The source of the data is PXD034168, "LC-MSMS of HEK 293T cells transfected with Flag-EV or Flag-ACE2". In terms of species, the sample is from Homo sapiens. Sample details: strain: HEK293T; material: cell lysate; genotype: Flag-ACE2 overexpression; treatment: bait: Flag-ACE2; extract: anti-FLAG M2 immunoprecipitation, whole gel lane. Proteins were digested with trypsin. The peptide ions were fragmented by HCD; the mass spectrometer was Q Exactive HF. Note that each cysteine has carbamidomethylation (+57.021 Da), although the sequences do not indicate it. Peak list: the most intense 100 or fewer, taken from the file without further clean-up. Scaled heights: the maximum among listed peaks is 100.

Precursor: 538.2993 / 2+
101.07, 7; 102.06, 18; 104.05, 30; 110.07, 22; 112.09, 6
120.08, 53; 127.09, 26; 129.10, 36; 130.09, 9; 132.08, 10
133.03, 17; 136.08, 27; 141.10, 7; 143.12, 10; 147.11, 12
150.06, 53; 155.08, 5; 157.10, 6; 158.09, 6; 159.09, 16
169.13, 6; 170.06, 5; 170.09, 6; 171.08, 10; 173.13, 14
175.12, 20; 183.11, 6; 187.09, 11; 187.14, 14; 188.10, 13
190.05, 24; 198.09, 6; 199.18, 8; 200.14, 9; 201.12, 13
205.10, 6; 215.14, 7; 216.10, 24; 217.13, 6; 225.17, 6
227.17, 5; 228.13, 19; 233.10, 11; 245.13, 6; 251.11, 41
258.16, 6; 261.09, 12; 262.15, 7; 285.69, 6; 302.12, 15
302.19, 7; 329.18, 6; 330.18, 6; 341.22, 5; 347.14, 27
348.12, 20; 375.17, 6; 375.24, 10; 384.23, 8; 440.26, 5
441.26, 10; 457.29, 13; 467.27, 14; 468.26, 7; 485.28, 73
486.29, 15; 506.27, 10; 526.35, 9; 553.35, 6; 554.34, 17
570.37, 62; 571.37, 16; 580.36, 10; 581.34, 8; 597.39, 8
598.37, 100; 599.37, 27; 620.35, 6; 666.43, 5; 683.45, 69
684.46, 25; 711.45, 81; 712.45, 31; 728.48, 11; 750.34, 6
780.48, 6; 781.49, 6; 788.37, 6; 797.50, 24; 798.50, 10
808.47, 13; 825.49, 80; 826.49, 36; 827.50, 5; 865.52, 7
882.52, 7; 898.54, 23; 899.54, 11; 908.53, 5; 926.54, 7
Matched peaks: 150.06 = y1 +M; 251.11 = y2 +T; 384.23 = b3 +RLN; 485.28 = b4 +T; 598.37 = b5 +I; 711.45 = b6 +L; 825.49 = b7 +N; 926.54 = b8 +T; 233.10 = y2-H2O; 347.14 = y3-H2O; 348.12 = y3-NH3; 467.27 = b4-H2O; 580.36 = b5-H2O; 581.34 = b5-NH3; 808.47 = b7-NH3; 908.53 = b8-H2O; 457.29 = a4; 570.37 = a5; 683.45 = a6; 797.50 = a7; 898.54 = a8; 329.18 = int LNT; 341.22 = int ILN; 104.05 = imm(M); 112.09 = imm(R-NH3); 486.29 = b4 M+1; 571.37 = a5 M+1; 599.37 = b5 M+1; 684.46 = a6 M+1; 712.45 = b6 M+1; 798.50 = a7 M+1; 826.49 = b7 M+1; 827.50 = b7 M+2; 899.54 = a8 M+1
Call: RLNTILNTM
Est. probability: 0.99
Close rivals: -
Modifications: none
Explained intensity: 57%
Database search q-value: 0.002
Protein: Angiotensin-converting enzyme 2 (ACE2, Q9BYF1)
Position in protein: 115-123
Taxon: Homo sapiens
Cleavage: one end was not made by the enzyme
Residues the ladder does not order: R1-N3